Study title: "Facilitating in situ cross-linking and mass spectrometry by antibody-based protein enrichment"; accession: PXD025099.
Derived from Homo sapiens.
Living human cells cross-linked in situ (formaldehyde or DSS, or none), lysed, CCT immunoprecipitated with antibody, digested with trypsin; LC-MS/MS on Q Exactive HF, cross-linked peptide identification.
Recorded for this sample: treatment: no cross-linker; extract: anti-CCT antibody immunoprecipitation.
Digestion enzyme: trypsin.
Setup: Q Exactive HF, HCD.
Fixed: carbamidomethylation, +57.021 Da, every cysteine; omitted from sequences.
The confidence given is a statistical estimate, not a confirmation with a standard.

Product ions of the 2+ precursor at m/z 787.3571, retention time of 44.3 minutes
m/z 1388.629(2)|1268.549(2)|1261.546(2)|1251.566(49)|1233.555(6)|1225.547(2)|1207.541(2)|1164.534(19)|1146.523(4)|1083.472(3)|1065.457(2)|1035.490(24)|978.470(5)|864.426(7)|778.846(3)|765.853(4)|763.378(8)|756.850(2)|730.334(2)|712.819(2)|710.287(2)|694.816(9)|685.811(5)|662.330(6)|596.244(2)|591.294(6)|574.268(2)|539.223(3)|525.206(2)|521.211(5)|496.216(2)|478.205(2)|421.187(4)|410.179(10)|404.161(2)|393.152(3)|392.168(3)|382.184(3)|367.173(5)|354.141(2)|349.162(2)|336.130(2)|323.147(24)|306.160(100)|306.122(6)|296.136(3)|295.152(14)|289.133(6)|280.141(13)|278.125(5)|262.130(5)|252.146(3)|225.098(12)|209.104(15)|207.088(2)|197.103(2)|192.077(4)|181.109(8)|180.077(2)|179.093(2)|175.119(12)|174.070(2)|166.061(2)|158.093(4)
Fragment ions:
175.119: y1 +R
306.160: y2 +M
421.187: y3 +D
591.294: y5 +GL
662.330: y6 +A
763.378: y7 +T
864.426: y8 +T
978.470: y9 +N
1035.490: y10 +G
1164.534: y11 +E
1251.566: y12 +S
1388.629: y13 +H
694.816: y13^2
730.334: y14^2 +A
323.147: b3 +(carb)-AAH
410.179: b4 +S
539.223: b5 +E
596.244: b6 +G
710.287: b7 +N
1268.549: b13
289.133: y2-17
404.161: y3-17
574.268: y5-17
1146.523: y11-18
1233.555: y12-18
685.811: y13-18^2
392.168: b4-18
521.211: b5-18
158.093: a2
295.152: a3
382.184: a4
778.846: parent-17^2
181.109: internal-AH-28
197.103: internal-HS-28
207.088: internal-HS-18
209.104: internal-AH
225.098: internal-HS
278.125: internal-AHS-18
296.136: internal-AHS
336.130: internal-HSE-18
354.141: internal-HSE
Possible identities:
#1 (carb)-AAHSEGNTTAGLDMR | highly likely, 90%
Modifications: carbamylation on the N-terminus; Formula: C61H100N22O25S; Calculated monoisotopic mass: 1572.6951 Da; Cleavages seen: 13 of 14; Measured neutral mass: 1572.700 Da; Order not fixed by the main ion series: G11-L12